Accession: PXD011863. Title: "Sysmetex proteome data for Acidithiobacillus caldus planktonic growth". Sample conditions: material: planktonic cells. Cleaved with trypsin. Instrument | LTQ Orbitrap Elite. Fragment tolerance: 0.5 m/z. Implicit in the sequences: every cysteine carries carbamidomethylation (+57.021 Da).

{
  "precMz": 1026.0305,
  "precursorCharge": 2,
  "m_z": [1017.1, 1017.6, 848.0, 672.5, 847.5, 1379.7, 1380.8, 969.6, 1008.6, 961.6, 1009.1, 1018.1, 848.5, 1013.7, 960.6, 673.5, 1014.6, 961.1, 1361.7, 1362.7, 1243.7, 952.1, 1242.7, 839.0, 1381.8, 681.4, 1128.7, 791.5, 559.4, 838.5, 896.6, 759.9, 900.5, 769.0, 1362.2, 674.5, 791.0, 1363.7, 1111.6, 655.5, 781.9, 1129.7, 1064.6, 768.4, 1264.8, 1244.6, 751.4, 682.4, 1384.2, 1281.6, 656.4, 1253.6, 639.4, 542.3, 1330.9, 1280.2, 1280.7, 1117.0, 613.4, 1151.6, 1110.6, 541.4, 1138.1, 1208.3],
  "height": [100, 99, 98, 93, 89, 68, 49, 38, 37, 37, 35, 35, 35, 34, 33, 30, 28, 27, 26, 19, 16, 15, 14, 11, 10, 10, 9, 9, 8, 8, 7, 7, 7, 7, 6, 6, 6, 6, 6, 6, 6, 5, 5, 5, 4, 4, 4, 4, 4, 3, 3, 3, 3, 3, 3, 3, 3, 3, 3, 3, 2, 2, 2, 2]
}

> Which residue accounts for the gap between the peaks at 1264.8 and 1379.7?
Peak-to-peak difference 114.9; matches aspartate (D), residue mass 115.0.

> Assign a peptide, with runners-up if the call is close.
1) EIDSNAHRDILDRVVGEL - 99%

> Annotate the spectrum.
1017.1: p-18^2
672.5: y6
847.5: y15^2
1379.7: b12
1380.8: b12 M+1
961.6: y17^2
1013.7: y9
960.6: b17^2
673.5: y6 M+1
1361.7: b12-18
1128.7: y10
559.4: b5
838.5: y15-18^2
900.5: y8
1111.6: y10-17
655.5: y6-17
1129.7: y10 M+1
1264.8: b11
542.3: b5-17
613.4: b6-17
1151.6: b10
1110.6: y10-18
541.4: b5-18

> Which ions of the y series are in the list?
y6, y8, y9, y10, y15 and y17.

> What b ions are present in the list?
b5, b10, b11, b12 and b17.

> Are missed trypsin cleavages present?
missed=2; after R8 and R13.